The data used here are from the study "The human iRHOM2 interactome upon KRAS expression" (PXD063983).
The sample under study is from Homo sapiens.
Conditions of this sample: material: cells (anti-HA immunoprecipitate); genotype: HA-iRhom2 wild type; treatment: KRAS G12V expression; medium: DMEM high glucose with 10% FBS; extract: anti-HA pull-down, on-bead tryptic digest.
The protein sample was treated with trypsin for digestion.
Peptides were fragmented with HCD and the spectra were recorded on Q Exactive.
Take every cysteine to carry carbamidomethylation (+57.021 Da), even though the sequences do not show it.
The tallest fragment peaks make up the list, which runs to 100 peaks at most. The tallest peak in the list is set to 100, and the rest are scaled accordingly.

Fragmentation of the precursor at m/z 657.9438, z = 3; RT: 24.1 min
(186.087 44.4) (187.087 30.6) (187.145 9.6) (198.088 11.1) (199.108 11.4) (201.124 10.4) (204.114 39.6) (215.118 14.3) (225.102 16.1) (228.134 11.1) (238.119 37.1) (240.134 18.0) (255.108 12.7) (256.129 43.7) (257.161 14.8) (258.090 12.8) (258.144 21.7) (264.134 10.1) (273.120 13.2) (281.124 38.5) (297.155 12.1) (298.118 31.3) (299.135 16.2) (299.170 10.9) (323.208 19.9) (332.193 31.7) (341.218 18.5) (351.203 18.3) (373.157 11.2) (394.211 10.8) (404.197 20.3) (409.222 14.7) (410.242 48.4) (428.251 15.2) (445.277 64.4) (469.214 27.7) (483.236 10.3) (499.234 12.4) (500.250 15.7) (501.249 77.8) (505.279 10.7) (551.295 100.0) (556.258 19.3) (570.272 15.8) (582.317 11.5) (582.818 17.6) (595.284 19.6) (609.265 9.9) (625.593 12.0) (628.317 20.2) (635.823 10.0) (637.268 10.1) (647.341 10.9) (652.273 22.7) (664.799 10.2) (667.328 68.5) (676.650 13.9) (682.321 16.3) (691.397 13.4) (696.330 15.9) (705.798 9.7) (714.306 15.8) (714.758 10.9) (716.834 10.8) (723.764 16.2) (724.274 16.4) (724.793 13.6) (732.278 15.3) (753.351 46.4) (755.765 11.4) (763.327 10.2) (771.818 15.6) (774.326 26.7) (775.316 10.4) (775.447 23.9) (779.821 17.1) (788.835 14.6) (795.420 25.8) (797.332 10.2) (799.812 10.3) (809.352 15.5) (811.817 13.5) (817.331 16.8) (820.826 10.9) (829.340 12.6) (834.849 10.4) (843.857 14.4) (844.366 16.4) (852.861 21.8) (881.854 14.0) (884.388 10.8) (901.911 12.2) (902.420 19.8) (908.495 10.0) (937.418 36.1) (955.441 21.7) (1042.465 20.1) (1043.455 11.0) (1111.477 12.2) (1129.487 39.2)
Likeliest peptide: WQDDTGPPM[Oxidation]DKSDLGQK and a potassium ion in place of a proton (+37.956 Da), position not fixed by the fragments
How sure: low
Neutral mass: 1970.810 Da
Marked peaks:
  445.277 y4
  332.193 y3
  298.118 b2-NH3
  652.273 parent-NH3^3+
  258.144 y2-NH3
  682.321 y13-CH4SO^2+
  714.306 y13^2+
  771.818 y14^2+
  428.251 y4-NH3
  257.161 y2-H2O
  811.817 b14-H2O^2+
  829.340 y15^2+
  755.765 b13-NH3^2+
  820.826 b14^2+
  647.341 y6
  763.327 y14-NH3^2+
  705.798 y13-NH3^2+